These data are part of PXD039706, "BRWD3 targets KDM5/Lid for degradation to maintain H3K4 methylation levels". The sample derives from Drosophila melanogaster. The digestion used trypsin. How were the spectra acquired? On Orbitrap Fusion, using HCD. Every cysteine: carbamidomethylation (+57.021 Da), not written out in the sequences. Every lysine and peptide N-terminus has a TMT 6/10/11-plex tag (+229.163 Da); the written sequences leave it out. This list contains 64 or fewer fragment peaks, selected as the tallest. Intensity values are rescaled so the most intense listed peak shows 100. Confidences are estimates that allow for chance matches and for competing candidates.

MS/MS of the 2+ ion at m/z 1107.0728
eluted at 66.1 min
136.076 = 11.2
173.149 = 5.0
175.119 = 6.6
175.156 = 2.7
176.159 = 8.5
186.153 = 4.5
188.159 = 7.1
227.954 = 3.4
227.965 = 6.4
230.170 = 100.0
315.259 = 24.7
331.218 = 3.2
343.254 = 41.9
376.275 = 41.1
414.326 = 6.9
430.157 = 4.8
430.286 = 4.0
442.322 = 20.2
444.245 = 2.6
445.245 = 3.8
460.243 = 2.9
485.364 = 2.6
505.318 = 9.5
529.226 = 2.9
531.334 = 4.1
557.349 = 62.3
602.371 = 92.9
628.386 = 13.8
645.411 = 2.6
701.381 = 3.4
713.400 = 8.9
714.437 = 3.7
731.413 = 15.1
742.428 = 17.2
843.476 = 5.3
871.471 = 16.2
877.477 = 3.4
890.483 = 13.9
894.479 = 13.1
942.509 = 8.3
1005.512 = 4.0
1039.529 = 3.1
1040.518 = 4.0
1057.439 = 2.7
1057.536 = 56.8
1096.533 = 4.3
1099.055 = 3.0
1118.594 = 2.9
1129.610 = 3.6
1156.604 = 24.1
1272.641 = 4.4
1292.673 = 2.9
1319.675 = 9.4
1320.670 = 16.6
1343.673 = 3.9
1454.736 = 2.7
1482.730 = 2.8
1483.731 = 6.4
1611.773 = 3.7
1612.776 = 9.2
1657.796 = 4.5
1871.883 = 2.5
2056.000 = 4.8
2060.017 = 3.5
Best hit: LVDANEADVYYEPEK (0.99)
Formula: C94[13C]8H155N19[15N]2O33
Theoretical neutral mass: 2212.1305 Da
Intensity explained: 78%
Cleavages seen: 14 of 14
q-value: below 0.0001
Precursor neutral mass: 2212.131 Da
Order not shown by the fragments: none
Assignments:
- y1, 376.275
- y2, 505.318
- y3, 602.371
- y4, 731.413
- y5, 894.479
- b1, 343.254
- b2, 442.322
- b3, 557.349
- b4, 628.386
- b5, 742.428
- b6, 871.471
- b7, 942.509
- b8, 1057.536
- b9, 1156.604
- b10, 1319.675
- b11, 1482.730
- b12, 1611.773
- y4-18, 713.400
- b8-18, 1039.529
- b8-17, 1040.518
- a1, 315.259
- a2, 414.326
- a5, 714.437
- a6, 843.476
- a11, 1454.736
- DANE internal, 430.157
- immonium Y, 136.076
- tag ion, 230.170